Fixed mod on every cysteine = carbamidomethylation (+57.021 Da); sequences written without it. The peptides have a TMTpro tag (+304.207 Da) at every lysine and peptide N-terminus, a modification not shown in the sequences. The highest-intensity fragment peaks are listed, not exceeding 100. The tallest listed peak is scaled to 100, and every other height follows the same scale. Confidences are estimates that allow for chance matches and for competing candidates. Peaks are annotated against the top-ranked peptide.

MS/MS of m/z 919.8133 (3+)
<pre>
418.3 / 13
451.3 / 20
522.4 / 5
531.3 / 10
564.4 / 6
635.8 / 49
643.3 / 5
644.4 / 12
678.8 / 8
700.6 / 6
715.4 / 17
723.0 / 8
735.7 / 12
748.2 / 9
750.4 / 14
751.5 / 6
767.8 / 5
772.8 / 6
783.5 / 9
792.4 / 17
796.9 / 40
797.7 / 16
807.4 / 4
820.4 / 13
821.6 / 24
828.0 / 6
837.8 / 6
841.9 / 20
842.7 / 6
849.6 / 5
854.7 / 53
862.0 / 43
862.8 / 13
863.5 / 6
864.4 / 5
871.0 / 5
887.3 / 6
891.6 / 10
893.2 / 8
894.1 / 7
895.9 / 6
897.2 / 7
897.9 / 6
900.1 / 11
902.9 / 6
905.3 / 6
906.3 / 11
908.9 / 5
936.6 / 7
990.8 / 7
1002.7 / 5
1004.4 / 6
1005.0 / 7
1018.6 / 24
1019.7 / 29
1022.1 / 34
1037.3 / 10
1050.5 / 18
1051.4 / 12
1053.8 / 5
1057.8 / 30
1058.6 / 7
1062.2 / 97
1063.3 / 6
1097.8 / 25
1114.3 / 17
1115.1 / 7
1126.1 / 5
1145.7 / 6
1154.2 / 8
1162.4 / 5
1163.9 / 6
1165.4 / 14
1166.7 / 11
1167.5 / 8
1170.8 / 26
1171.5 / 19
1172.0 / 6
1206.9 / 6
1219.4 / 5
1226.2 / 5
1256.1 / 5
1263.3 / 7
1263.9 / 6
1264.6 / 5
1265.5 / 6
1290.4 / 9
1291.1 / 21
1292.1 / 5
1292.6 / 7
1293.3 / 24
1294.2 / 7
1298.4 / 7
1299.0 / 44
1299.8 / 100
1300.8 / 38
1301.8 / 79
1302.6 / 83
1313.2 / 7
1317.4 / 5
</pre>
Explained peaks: no ion series assigned
Call: none found

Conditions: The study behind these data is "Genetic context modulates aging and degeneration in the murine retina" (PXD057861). Species of origin: Mus musculus. The digesting enzyme was trypsin. For these measurements the instrument was Orbitrap Eclipse and fragmentation was done by CID. Low-resolution MS/MS; allow 0.5 m/z on fragment masses.